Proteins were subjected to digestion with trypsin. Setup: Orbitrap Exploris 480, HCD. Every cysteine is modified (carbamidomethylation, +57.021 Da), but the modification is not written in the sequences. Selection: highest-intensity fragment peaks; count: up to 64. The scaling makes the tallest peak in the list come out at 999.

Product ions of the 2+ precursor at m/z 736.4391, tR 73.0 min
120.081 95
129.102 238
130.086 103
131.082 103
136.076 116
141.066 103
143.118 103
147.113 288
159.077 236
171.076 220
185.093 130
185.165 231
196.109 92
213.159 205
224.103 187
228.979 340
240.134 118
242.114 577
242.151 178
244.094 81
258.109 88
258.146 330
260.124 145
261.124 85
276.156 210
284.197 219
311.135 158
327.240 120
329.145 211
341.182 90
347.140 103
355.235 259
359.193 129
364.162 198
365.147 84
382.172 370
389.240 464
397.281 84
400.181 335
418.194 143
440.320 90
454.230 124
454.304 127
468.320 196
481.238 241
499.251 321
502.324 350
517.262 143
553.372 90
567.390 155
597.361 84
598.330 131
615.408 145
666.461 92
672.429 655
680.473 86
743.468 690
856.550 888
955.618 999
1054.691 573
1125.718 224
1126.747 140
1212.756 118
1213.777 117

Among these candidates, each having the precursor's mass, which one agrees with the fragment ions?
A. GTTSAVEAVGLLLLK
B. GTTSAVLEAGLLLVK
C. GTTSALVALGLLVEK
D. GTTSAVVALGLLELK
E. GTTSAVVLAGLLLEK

E, that is, GTTSAVVLAGLLLEK. Number of matched b and y ions: 9 for A, 9 for B, 8 for C, 14 for D and 16 for E.

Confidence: near certain, 99%
Assignments:
| m/z | ion |
|---|---|
| 129.102 | y1-H2O |
| 130.086 | y1-NH3 |
| 131.082 | a2 |
| 141.066 | b2-H2O |
| 147.113 | y1 |
| 159.077 | b2 |
| 185.165 | internal-VL-CO |
| 213.159 | internal-VL |
| 242.114 | b3-H2O |
| 242.151 | internal-LAG |
| 258.146 | y2-H2O |
| 260.124 | b3 |
| 276.156 | y2 |
| 284.197 | internal-VLA |
| 329.145 | b4-H2O |
| 355.235 | internal-LAGL |
| 359.193 | internal-TSAV |
| 389.240 | y3 |
| 397.281 | internal-GLLL |
| 400.181 | b5-H2O |
| 418.194 | b5 |
| 499.251 | b6-H2O |
| 502.324 | y4 |
| 517.262 | b6 |
| 615.408 | y5 |
| 672.429 | y6 |
| 743.468 | y7 |
| 856.550 | y8 |
| 955.618 | y9 |
| 1054.691 | y10 |
| 1125.718 | y11 |
| 1212.756 | y12 |